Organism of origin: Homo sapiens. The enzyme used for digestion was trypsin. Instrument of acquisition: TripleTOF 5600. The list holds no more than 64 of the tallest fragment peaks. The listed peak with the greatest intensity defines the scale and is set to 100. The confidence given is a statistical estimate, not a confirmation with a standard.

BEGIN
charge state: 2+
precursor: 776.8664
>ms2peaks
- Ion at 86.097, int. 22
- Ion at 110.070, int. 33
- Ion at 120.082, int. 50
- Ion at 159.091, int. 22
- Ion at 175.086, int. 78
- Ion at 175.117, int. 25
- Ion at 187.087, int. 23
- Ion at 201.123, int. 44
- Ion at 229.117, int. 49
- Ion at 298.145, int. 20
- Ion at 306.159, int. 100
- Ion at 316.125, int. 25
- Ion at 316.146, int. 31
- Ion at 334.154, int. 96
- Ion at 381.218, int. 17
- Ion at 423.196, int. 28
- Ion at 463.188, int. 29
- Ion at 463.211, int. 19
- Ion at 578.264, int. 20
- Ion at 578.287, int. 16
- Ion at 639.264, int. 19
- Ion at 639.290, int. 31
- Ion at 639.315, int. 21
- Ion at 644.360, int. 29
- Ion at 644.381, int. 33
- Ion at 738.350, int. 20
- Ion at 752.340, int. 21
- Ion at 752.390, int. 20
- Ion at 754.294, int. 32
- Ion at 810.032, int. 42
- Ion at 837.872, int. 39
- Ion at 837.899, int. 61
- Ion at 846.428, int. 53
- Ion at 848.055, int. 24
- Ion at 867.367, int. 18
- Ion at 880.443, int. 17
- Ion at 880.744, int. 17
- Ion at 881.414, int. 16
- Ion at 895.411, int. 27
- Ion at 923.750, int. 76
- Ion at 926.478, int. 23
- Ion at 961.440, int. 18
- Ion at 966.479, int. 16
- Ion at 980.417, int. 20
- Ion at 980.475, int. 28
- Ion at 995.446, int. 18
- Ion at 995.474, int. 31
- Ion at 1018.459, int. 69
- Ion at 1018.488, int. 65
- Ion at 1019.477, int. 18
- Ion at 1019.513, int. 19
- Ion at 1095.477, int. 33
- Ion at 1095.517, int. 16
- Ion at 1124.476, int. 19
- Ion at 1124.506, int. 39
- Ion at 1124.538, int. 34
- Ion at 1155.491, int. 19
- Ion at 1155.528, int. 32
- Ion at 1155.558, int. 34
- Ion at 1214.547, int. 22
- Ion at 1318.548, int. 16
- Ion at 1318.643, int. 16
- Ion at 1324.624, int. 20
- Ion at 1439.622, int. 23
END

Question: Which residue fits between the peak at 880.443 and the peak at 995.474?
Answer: The gap equals 115.031 and corresponds to aspartate (D), which has a residue mass of 115.027.

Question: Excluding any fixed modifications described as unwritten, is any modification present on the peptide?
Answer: No modifications to list.

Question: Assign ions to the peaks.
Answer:
* 381.218 = y3 +FSK
* 639.290 = y5 +EE
* 752.390 = y6 +I
* 880.443 = y7 +Q
* 995.474 = y8 +D
* 1124.506 = y9 +E
* 1324.624 = y11 +SL
* 229.117 = b2 +ID
* 316.146 = b3 +S
* 298.145 = b3-H2O
* 1155.491 = b10-NH3
* 201.123 = a2
* 86.097 = imm L/I
* 120.082 = imm F

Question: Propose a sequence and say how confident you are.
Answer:
#1 IDSLEDQIEEFSK, probability 99%

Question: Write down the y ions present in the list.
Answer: y3, y5, y6, y7, y8, y9 and y11.

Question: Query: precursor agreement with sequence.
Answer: Referenced to the computed m/z of 776.8725, the error is -7.8 ppm.

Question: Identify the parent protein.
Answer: LINE-1 type transposase domain-containing protein 1 (L1TD1, Q5T7N2), residues 663 to 675.

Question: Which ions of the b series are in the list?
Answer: b2 and b3.